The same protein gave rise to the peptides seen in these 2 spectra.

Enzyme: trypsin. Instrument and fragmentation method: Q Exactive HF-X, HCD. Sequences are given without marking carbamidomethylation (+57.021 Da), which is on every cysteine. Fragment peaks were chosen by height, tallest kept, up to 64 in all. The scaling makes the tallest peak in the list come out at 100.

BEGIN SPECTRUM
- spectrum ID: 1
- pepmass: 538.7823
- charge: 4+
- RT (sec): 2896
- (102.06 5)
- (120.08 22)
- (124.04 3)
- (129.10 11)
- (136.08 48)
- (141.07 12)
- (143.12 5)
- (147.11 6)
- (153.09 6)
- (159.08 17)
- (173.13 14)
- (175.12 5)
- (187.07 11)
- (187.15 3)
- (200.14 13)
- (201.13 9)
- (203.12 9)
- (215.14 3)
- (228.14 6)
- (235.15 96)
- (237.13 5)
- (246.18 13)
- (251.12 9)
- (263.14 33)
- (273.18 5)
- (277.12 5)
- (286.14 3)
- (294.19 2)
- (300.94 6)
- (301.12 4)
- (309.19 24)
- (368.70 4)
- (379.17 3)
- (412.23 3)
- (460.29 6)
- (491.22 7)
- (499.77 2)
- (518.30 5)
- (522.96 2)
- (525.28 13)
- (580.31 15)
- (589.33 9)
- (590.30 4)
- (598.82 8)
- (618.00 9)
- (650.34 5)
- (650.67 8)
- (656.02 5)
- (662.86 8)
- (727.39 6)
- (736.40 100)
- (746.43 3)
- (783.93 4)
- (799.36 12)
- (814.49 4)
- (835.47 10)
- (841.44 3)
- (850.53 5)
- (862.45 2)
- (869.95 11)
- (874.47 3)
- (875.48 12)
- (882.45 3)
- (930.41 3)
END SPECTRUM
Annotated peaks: immonium Y = 136.08 | immonium F = 120.08 | a2 = 159.08 | y14(3+) = 580.31 | y8(2+) = 525.28 | y14(2+) = 869.95 | b2 = 187.07 | y15(3+) = 618.00 | y9(2+) = 598.82 | y10(2+) = 662.86 | y11(2+) = 727.39 | y16(3+) = 656.02 | immonium E = 102.06 | y1 = 175.12 | y4(2+) = 273.18 | b3 = 301.12 | y12(2+) = 783.93 | y9-NH3(2+) = 590.30 | y6(2+) = 412.23 | y13(2+) = 841.44 | int LGD = 286.14 | y12(3+) = 522.96
Candidate peptides:
1) GENLGDLEKFPEYDTLRR, confident, 99%

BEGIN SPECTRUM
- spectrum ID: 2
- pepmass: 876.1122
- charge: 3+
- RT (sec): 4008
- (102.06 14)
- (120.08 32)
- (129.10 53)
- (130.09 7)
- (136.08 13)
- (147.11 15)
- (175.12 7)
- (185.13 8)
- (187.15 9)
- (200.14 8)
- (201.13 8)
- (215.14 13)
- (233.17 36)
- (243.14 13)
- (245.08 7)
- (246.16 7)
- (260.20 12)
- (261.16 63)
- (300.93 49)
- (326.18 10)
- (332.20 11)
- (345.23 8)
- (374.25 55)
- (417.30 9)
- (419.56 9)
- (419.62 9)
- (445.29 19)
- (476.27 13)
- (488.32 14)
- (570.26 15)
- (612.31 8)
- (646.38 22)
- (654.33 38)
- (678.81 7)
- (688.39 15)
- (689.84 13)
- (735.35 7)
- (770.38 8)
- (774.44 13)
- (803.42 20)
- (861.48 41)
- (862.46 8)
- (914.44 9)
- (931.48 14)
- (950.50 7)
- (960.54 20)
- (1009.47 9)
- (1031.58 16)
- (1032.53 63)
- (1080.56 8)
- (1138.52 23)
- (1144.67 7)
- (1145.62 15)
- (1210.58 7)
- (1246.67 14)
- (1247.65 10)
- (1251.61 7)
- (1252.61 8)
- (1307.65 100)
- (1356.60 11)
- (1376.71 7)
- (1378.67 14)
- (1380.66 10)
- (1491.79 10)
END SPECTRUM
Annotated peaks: y9 = 1032.53 | y1-H2O = 129.10 | immonium F = 120.08 | b10 = 1138.52 | y7 = 803.42 | y10 = 1145.62 | y1 = 147.11 | y6 = 688.39 | y11 = 1246.67 | immonium E = 102.06 | y8 = 931.48 | y4 = 488.32 | immonium Y = 136.08 | y2 = 260.20 | b12 = 1380.66 | y3(2+) = 187.15 | b9 = 1009.47 | b11 13C = 1252.61 | y1-NH3 = 130.09 | b11 = 1251.61
Candidate peptides:
1) FAKPEDSYAELETLTQDAEDILK, confident, 99%

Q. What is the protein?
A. Serine--tRNA ligase (serS, A0A1D2L135, Brochothrix thermosphacta).

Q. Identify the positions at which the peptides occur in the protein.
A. GENLGDLEKFPEYDTLRR (22-39), FAKPEDSYAELETLTQDAEDILK (289-311).

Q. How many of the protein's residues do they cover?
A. Sequence coverage is 10% (41 of 424 residues).